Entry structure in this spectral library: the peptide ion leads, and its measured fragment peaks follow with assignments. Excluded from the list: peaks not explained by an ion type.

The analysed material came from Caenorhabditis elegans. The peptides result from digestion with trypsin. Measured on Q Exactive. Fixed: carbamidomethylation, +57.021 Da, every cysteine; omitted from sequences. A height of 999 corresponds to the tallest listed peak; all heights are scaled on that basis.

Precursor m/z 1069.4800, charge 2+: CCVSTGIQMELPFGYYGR
232.138 <48> = y2 / 321.068 <300> = b2 / 395.203 <190> = y3 / 420.136 <317> = b3 / 507.168 <58> = b4 / 615.284 <229> = y5 / 859.408 <999> = y7 / 972.488 <296> = y8
1101.535 <218> = y9 / 1232.571 <283> = y10 / 1360.640 <368> = y11 / 1530.734 <245> = y13 / 1631.772 <86> = y14 / 1718.798 <199> = y15 / 1719.810 <347> = y15 M+1
Conf.: 99%

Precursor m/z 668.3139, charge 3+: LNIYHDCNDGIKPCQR
175.119 <88> = y1 / 200.139 <64> = a2 / 211.107 <70> = b2-NH3 / 228.135 <625> = b2 / 249.160 <517> = int(IY-CO) / 277.155 <442> = int(IY) / 280.633 <60> = y4++ / 301.129 <74> = int(YH)
341.217 <93> = b3 / 344.681 <81> = y5++ / 429.734 <82> = y7++ / 560.261 <999> = y4 / 592.601 <61> = y14+++ / 624.288 <90> = y10++ / 641.344 <61> = b5 / 688.356 <265> = y5
858.465 <105> = y7 / 1145.471 <65> = b9 / 1202.479 <108> = b10
Conf.: 99%